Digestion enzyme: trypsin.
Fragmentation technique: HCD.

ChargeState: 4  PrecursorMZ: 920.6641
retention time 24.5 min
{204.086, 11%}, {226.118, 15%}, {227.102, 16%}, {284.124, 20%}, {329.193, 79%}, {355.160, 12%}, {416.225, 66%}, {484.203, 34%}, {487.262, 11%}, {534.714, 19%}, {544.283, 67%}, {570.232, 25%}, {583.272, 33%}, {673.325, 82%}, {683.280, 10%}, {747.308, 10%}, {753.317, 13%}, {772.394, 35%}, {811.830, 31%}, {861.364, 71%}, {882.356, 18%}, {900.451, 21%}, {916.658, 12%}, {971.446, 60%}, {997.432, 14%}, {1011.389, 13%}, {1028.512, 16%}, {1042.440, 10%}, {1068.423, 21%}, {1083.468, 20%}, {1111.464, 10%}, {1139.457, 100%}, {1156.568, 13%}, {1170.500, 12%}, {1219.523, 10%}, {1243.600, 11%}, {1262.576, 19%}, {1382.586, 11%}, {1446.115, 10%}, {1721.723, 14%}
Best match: none found
Measured neutral mass: 3678.627 Da